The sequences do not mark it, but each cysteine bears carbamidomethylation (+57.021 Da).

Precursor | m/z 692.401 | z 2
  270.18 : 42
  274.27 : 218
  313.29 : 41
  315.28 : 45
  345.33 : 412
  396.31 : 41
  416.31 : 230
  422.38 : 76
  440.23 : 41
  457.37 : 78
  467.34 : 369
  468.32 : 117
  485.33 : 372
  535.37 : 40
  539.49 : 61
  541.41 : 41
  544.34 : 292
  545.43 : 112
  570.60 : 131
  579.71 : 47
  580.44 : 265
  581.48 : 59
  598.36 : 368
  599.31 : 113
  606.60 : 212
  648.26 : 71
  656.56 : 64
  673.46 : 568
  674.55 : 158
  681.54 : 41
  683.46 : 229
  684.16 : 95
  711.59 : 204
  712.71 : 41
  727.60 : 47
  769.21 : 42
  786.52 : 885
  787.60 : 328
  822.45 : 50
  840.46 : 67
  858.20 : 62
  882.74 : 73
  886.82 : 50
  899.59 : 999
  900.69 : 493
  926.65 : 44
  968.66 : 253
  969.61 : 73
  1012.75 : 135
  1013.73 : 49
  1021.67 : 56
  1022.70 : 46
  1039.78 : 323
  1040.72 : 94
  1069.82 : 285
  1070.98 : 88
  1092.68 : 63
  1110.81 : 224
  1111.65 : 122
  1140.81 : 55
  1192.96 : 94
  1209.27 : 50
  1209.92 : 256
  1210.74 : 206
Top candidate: ATAAGIIIEQAAVR
Est. probability: 99%
Alternatives: n/a
Modifications: none
Chemical formula: C60H106N18O19
Share of listed intensity explained: 88%
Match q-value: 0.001
Taxon: Acanthamoeba castellanii
Termini: one end was not made by the enzyme
Residues whose order the peaks leave open: A1-T2
Peak labels:
  270.18 : 42 ?
  274.27 : 218 y(2)
  313.29 : 41 ?
  315.28 : 45 b(4)
  345.33 : 412 y(3)
  396.31 : 41 ?
  416.31 : 230 y(4)
  422.38 : 76 ?
  440.23 : 41 ?
  457.37 : 78 a(6)
  467.34 : 369 b(6)-H2O
  468.32 : 117 b(6)-H2O M+1
  485.33 : 372 b(6)
  535.37 : 40 y(10)++
  539.49 : 61 ?
  541.41 : 41 ?
  544.34 : 292 y(5)
  545.43 : 112 y(5) M+1
  570.60 : 131 ?
  579.71 : 47 ?
  580.44 : 265 b(7)-H2O
  581.48 : 59 b(7)-H2O M+1
  598.36 : 368 b(7)
  599.31 : 113 b(7) M+1
  606.60 : 212 y(12)++
  648.26 : 71 ?
  656.56 : 64 ?
  673.46 : 568 y(6)
  674.55 : 158 y(6) M+1
  681.54 : 41 ?
  683.46 : 229 p-H2O++
  684.16 : 95 ?
  711.59 : 204 b(8)
  712.71 : 41 b(8) M+1
  727.60 : 47 ?
  769.21 : 42 ?
  786.52 : 885 y(7)
  787.60 : 328 y(7) M+1
  822.45 : 50 ?
  840.46 : 67 b(9)
  858.20 : 62 ?
  882.74 : 73 ?
  886.82 : 50 ?
  899.59 : 999 y(8)
  900.69 : 493 y(8) M+1
  926.65 : 44 ?
  968.66 : 253 b(10)
  969.61 : 73 b(10) M+1
  1012.75 : 135 y(9)
  1013.73 : 49 y(9) M+1
  1021.67 : 56 b(11)-H2O
  1022.70 : 46 ?
  1039.78 : 323 b(11)
  1040.72 : 94 b(11) M+1
  1069.82 : 285 y(10)
  1070.98 : 88 y(10) M+1
  1092.68 : 63 b(12)-H2O
  1110.81 : 224 b(12)
  1111.65 : 122 b(12) M+1
  1140.81 : 55 y(11)
  1192.96 : 94 ?
  1209.27 : 50 ?
  1209.92 : 256 b(13)
  1210.74 : 206 b(13) M+1

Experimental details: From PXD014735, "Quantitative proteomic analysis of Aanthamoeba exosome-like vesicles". Origin (species): Acanthamoeba castellanii. Sample conditions: strain: ATCC 30010; material: extracellular vesicles from culture supernatant; medium: PYG medium (proteose peptone yeast extract glucose); extract: exosome-like vesicle protein, trypsin digest, desalted. Proteolytic enzyme: trypsin. Fragment spectra were generated by CID and measured on LTQ Orbitrap. Fragment tolerance: 0.5 m/z.